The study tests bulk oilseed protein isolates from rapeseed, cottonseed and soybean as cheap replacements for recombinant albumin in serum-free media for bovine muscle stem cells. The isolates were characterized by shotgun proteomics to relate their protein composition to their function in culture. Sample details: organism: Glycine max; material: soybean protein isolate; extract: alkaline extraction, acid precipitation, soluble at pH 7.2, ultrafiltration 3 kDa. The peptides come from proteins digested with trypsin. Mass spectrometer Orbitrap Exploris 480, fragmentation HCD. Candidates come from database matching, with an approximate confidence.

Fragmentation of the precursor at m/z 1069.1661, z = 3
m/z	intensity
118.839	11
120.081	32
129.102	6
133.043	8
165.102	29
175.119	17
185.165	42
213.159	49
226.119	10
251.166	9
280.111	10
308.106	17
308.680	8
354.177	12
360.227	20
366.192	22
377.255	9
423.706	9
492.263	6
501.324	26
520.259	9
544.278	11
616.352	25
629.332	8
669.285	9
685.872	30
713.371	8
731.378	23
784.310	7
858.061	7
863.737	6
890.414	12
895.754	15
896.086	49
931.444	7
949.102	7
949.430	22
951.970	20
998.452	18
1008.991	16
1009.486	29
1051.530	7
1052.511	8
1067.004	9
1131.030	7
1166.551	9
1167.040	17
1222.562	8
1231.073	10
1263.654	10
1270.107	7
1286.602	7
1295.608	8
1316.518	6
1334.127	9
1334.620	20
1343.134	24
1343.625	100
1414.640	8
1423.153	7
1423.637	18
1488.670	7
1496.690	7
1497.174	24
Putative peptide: LVFC(+57.02)PQEAEDNKC(+57.02)EDIGIQIDN(+0.98)DGIRR
Estimated confidence: 90%
Calculated monoisotopic mass: 3204.4816 Da
Precursor mass error: -1.6 ppm
Explained intensity: 69%
From protein: Kunitz-type trypsin inhibitor KTI2 (KTI2, P25273)
Protein positions: 157-183
Species: Glycine max
Stretches of unproven order: L1-V2, P5-Q6, E9-D10, K12-D15, G17-I18, Q19-I20, G24-R26
Labelled peaks:
Imm-F 120.081
Imm-C(cam) 133.043
y1+ 175.119
a2+ 185.165
b2+ 213.159
internal-PQ 226.119
y4++ 251.166
internal-FC(+57.02)-CO 280.111
internal-FC(+57.02) 308.106
y5++ 308.680
b3+ 360.227
y6++ 366.192
y7++ 423.706
a4+ 492.263
y4+ 501.324
b4+ 520.259
y9++ 544.278
y5+ 616.352
y11++ 629.332
y12++ 685.872
y6-H2O+ 713.371
y6+ 731.378
y24+++ 949.430
y16++ 951.970
y25+++ 998.452
y17++ 1008.991
y17++ iso1 1009.486
y19++ 1131.030
y20++ 1166.551
y21-NH3++ 1222.562
y21++ 1231.073
y23-H2O++ 1334.620
y23++ 1343.625
b12-NH3+ 1414.640
y24++ 1423.637
y25-NH3++ 1488.670
y25++ 1497.174